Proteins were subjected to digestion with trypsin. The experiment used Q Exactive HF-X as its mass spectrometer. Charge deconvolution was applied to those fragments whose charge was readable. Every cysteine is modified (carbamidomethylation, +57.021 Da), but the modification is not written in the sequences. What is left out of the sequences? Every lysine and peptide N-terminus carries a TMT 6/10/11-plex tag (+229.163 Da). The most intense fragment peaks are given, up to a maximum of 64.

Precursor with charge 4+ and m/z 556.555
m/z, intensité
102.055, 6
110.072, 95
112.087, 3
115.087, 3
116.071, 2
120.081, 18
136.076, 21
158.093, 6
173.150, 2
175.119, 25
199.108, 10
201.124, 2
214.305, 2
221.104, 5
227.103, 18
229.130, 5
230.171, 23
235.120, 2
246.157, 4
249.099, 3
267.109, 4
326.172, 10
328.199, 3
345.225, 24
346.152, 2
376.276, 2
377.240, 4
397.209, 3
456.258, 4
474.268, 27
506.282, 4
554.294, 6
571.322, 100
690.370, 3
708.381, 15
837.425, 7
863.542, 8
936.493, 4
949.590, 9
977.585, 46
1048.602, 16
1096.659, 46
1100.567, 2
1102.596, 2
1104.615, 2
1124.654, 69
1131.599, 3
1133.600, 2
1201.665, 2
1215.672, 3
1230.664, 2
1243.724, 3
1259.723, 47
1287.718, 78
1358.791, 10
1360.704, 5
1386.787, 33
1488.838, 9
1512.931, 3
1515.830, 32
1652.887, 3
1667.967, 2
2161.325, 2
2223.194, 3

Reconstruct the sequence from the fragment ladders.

The precursor at m/z 556.555, charge 4+, has a neutral mass of 2222.191 Da.

y ions: C-terminus first, starting mass water plus a proton (19.018):
y1 175.119: +156.101 = R
y2 246.157: +71.038 = A
y3 345.225: +99.068 = V
y4 474.268: +129.043 = E
y5 571.322: +97.054 = P
y6 708.381: +137.059 = H
y7 837.425: +129.044 = E
y8 936.493: +99.068 = V
Last y ion to whole peptide (MH+): 1286.71 = a gap, left open

The b-ion series, read from the N-terminus, with a start of 1.007 (one proton):
b1 377.240: +376.233 = F with the terminal +229.16
b2 506.282: +129.042 = E
b3 863.542: +357.260 = K(+229.16)
b4 977.585: +114.043 = N
b5 1124.654: +147.069 = F
b6 1287.718: +163.064 = Y
b7 1386.787: +99.069 = V
b8 1515.830: +129.043 = E
b9 1652.887: +137.057 = H

The matched sequence, FEKNFYVEHPEVAR, has a theoretical mass of 2222.189 Da.

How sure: very high
Peak annotations:
571.32  y5
110.07  Imm-H
1287.72  b6
1124.65  b5
1259.72  a6
1096.66  a5
977.59  b4
1386.79  b7
1515.83  b8
474.27  y4
175.12  y1
345.23  y3
230.17  whole tag
136.08  Imm-Y
227.10  int. PE
120.08  Imm-F
708.38  y6
199.11  int. PE-CO
326.17  int. PEV
1358.79  a7
949.59  a4
863.54  b3
837.43  y7
554.29  y5-NH3
102.06  Imm-E
158.09  y1-NH3
229.13  y2-NH3
246.16  y2
936.49  y8
267.11  int. EH
377.24  b1
456.26  y4-H2O
506.28  b2
249.10  int. EH-H2O
328.20  y3-NH3
397.21  int. PEVA
2223.19  precursor
1652.89  b9
690.37  y6-H2O
112.09  Imm-R-NH3
235.12  int. HP